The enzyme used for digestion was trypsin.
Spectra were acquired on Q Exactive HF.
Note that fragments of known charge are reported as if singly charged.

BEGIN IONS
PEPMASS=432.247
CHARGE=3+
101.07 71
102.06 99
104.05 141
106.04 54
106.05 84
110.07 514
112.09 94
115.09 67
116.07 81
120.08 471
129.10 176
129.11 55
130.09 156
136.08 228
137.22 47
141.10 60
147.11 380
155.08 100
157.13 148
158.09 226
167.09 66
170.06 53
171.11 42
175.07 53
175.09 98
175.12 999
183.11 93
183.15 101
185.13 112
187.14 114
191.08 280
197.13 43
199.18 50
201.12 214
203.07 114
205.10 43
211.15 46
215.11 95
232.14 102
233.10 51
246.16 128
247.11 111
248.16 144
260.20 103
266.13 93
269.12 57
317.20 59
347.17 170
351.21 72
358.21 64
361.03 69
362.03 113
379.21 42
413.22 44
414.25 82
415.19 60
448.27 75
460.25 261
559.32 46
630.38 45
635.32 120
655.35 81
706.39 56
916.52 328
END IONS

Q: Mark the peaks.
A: y1 +R (175.12), y3 +GD (347.17), y4 +L (460.25), y5 +V (559.32), y6 +F (706.39), y8 +PI (916.52), b2 +LA (185.13), b4 +GH (379.21), y1-NH3 (158.09), a2 (157.13), a4 (351.21), int(AGH) (266.13), int(PIF) (358.21), immonium H (110.07), immonium R-NH3 (112.09), immonium F (120.08), immonium R (129.11)

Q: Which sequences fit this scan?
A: LAGHPIFVLGDR
Conf.: very high

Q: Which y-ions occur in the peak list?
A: y1, y3, y4, y5, y6 and y8.

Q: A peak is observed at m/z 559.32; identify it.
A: You are looking at y5 at m/z 559.32, which corresponds to the last 5 residues (VLGDR), charge 1+.